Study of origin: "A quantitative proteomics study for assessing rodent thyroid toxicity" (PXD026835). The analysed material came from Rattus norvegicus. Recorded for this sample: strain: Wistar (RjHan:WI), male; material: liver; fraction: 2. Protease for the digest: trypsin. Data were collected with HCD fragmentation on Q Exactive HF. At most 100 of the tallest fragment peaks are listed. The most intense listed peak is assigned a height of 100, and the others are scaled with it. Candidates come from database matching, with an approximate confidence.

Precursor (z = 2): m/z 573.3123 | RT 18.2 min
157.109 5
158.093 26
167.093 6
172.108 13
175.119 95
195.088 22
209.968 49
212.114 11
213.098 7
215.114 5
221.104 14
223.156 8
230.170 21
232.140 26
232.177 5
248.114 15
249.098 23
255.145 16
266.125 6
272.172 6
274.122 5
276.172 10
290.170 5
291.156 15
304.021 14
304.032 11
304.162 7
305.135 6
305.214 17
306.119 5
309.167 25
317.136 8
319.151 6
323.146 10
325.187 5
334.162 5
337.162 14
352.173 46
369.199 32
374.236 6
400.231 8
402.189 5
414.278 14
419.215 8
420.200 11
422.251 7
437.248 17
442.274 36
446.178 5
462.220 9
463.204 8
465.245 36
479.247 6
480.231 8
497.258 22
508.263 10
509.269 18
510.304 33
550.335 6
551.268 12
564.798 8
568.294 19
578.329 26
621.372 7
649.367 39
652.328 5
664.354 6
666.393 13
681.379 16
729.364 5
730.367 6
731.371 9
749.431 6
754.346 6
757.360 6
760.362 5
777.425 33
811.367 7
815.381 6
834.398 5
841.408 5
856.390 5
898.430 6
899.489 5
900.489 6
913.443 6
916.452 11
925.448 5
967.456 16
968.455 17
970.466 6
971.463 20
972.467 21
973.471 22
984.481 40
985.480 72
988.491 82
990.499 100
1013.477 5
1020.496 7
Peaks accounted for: y1-H2O (157.11) | y1-NH3 (158.09) | y1 (175.12) | y2-NH3 (215.11) | y2 (232.14) | whole tag (305.21) | internal-QHG (323.15) | internal-AQH (337.16) | y3-NH3 (352.17) | y3 (369.20) | a1 (437.25) | b1 (465.25) | y4-H2O (479.25) | y4-NH3 (480.23) | y4 (497.26) | a2 (550.34) | y5-NH3 (551.27) | precursor-NH3²⁺ (564.80) | y5 (568.29) | b2 (578.33) | a3 (621.37) | b3 (649.37) | y6-NH3 (664.35) | y6 (681.38) | a4 (749.43) | b4 (777.43)
Match: (tmtpro)-C(cam)LAQHGR (0.99)
PTMs: a TMTpro tag on the N-terminus and carbamidomethylation on C1
Calculated mass: 1144.6096 Da
Mass error: +0.4 ppm
Cleavages seen: 6 of 6
Source protein: Fatty acid synthase (Fasn, P12785)
Protein positions: 1753-1759
Neutral mass: 1144.610 Da